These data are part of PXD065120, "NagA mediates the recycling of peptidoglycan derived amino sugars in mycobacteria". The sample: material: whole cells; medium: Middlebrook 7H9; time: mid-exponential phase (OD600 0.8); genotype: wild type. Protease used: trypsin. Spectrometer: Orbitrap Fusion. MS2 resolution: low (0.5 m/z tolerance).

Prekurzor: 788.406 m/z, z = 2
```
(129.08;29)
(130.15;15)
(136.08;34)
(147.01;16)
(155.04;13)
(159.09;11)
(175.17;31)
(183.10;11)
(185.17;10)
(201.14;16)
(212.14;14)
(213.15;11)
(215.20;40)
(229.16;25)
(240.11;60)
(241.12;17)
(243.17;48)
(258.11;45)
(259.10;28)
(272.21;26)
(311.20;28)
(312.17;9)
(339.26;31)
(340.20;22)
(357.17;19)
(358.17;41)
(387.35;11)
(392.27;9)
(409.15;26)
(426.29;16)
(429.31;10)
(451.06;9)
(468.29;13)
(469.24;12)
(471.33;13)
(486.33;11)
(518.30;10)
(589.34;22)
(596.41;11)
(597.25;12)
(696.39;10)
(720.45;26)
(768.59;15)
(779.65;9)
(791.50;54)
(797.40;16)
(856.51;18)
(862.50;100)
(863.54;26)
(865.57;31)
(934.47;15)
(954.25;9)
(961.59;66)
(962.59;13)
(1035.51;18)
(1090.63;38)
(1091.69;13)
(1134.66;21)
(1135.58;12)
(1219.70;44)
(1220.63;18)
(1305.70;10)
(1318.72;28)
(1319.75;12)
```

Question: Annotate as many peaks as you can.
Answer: {"175.17": "y1", "240.11": "b2-H2O", "258.11": "b2", "339.26": "b3-H2O", "357.17": "b3", "387.35": "y3", "468.29": "b4-H2O", "471.33": "y4-NH3", "486.33": "b4", "589.34": "y5", "597.25": "b5-H2O", "696.39": "b6-H2O", "720.45": "y6", "779.65": "precursor-H2O(2+)", "791.50": "y7", "856.51": "b8", "862.50": "y8", "863.54": "y8 iso1", "961.59": "y9", "962.59": "y9 iso1", "1090.63": "y10", "1091.69": "y10 iso1", "1219.70": "y11", "1220.63": "y11 iso1", "1318.72": "y12", "1319.75": "y12 iso1"}

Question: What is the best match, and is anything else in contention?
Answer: EQVEEVAAMTTLVR
Reliability: near certain
Close rivals: none